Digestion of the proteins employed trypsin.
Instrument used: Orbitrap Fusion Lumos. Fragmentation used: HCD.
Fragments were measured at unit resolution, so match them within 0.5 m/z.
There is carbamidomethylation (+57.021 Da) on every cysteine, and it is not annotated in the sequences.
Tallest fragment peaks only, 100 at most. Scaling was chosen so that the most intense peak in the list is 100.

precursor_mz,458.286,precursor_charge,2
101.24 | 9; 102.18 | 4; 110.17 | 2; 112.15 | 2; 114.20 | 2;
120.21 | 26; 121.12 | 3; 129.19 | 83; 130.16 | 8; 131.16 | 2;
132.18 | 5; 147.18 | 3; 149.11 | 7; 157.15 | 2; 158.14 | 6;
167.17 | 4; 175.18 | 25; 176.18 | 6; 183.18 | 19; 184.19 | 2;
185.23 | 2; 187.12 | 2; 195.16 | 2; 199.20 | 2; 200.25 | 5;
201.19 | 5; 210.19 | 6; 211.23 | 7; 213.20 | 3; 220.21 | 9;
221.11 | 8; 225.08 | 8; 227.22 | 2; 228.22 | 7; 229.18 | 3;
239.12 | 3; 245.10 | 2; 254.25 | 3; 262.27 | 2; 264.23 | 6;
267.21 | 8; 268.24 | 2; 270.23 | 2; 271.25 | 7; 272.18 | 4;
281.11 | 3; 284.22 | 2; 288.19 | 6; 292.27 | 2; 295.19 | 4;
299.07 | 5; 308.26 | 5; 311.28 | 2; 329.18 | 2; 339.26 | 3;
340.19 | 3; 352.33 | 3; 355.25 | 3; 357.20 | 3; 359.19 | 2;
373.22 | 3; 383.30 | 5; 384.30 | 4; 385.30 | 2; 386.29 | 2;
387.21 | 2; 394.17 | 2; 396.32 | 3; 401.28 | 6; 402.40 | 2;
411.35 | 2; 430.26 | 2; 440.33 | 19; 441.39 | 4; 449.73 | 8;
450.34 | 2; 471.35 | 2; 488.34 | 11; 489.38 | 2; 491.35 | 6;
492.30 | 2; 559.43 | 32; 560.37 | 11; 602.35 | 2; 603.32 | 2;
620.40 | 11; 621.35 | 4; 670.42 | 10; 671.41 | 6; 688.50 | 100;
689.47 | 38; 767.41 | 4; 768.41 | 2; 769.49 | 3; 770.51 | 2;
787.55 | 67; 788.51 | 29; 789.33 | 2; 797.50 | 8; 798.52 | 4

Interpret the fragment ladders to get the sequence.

Taking the precursor at m/z 458.286 with its charge of 2+, we get a neutral mass of 914.557 Da.

Beginning at water plus a proton (19.018), read the y ions from the C-terminus:
y1 175.18: +156.16 = R
y2 288.19: +113.01 = L/I
y3 401.28: +113.09 = L/I
y4 488.34: +87.06 = S
y5 559.43: +71.09 = A
y6 688.50: +129.07 = E
y7 787.55: +99.05 = V
Mass difference, last y ion to MH+: 128.01 = K/Q

In the b series, reading runs from the N-terminus and begins at a proton (1.007):
b2 228.22: +227.21 = a gap that could be A + R, or K/Q + V, or L/I + N
b3 357.20: +128.98 = E

Match = KVEASLLR, mass (calc.) = 914.555 Da. These steps cannot tell L from I or K from Q.

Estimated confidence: firm
Identified fragments: 175.18 [y1] | 288.19 [y2] | 401.28 [y3] | 488.34 [y4] | 559.43 [y5] | 688.50 [y6] | 787.55 [y7] | 228.22 [b2] | 357.20 [b3] | 157.15 [y1-H2O] | 158.14 [y1-NH3] | 270.23 [y2-H2O] | 383.30 [y3-H2O] | 670.42 [y6-H2O] | 769.49 [y7-H2O] | 210.19 [b2-H2O] | 211.23 [b2-NH3] | 339.26 [b3-H2O] | 101.24 [a1] | 200.25 [a2] | 402.40 [y3+i] | 489.38 [y4+i] | 560.37 [y5+i] | 689.47 [y6+i] | 788.51 [y7+i]